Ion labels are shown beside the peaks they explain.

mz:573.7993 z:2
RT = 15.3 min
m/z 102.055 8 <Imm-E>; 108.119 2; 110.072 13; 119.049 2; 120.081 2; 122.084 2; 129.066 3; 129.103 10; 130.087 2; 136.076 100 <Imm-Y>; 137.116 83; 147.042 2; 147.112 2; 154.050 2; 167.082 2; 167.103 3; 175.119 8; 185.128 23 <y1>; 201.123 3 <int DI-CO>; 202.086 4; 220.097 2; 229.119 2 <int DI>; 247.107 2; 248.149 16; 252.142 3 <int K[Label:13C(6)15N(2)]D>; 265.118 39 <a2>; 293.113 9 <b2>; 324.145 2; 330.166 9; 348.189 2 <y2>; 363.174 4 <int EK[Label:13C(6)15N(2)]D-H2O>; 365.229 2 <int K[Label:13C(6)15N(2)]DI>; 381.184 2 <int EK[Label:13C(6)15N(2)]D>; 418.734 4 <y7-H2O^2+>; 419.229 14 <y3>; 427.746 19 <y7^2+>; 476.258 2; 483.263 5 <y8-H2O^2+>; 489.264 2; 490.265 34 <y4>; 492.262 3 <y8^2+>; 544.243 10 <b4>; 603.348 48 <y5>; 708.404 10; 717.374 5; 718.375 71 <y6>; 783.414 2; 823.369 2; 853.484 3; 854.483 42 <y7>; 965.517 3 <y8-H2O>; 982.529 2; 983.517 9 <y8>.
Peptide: YEK[Label:13C(6)15N(2)]DIAAYR[Label:13C(6)15N(4)], almost certain
Mass error: +0.4 ppm | Intensity explained: 70% | Bond coverage: 8 of 8 | Precursor neutral mass: 1145.584 Da

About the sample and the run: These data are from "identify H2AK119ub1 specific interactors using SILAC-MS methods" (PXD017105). Source species: Homo sapiens. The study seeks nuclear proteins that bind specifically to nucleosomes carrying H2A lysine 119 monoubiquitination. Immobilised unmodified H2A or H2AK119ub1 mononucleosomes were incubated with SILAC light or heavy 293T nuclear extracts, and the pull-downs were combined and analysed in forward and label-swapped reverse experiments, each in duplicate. Conditions of this sample: strain: HEK293T; material: nuclear extract pull-down; extract: mononucleosome pull-down, in-gel digest; bait: H2AK119ub1 mononucleosome and unmodified H2A mononucleosome mixed. The sample was digested using trypsin. Data were collected with HCD fragmentation on Q Exactive.